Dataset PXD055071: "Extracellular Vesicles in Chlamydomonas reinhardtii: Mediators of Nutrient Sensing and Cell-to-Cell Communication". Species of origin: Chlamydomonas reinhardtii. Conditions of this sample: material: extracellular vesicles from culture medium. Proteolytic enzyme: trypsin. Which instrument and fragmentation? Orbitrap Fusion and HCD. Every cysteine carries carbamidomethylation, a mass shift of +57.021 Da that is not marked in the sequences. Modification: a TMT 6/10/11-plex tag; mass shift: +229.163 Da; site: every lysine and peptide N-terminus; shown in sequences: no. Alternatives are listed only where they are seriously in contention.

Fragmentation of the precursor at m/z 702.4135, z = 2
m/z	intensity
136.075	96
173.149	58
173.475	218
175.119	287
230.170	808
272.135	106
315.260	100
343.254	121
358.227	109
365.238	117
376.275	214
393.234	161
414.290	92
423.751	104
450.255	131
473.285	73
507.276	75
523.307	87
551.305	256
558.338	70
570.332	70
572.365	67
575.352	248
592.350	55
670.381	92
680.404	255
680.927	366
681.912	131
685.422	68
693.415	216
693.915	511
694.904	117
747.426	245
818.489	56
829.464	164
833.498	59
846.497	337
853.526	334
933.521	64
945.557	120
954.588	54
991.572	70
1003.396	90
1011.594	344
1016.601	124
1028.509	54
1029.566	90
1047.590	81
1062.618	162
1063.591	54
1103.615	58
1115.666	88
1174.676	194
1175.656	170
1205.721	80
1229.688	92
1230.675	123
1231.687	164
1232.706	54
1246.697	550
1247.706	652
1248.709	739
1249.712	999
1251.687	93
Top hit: YGTPVVVAVNR
Confidence: 99%
Molecular formula: C61[13C]4H107N16[15N]O17 | Share of listed intensity explained: 33% | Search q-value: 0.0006 | Source protein: Formate--tetrahydrofolate ligase (CHLRE_13g566000v5, A0A2K3CZE0) | Location: 449-459
Annotated peaks: 136.075 (immonium Y), 175.119 (y1+), 230.170 (cleaved tag), 272.135 (y2-NH3+), 365.238 (a1+), 393.234 (b1+), 450.255 (b2+), 523.307 (a3+), 551.305 (b3+), 558.338 (y5+), 693.415 (precursor-H2O++), 747.426 (b5+), 846.497 (b6+), 853.526 (y8+), 945.557 (b7+), 1011.594 (y10+), 1016.601 (b8+), 1115.666 (b9+)